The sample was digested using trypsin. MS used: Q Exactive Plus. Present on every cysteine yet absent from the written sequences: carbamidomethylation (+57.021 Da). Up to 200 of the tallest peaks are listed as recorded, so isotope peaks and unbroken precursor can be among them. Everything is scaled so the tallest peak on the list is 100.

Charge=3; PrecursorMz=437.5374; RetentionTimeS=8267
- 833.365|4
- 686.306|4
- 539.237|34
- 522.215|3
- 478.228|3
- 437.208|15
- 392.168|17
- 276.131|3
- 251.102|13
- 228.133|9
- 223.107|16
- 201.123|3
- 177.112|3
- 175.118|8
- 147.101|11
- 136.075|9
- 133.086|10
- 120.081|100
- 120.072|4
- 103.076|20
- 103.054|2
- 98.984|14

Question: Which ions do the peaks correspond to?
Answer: 120.081 Imm-F, 136.075 Imm-Y, 175.118 y1, 223.107 a2, 228.133 internal VQ, 251.102 b2, 276.131 internal QF, 392.168 y3, 478.228 b4, 522.215 y4-NH3, 539.237 y4, 686.306 y5, 833.365 y6

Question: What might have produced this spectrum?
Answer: SYVQFFFGCR (prob. 0.99)

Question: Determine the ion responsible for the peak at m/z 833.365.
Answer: Peak m/z 833.365 -> y6: the last 6 residues (FFFGCR), charge 1+.

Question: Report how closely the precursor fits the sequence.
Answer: The mass error is -0.8 ppm, as the calculated m/z is 437.5377.

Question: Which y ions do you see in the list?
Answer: y1, y3, y4, y5 and y6.

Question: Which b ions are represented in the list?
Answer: b2 and b4.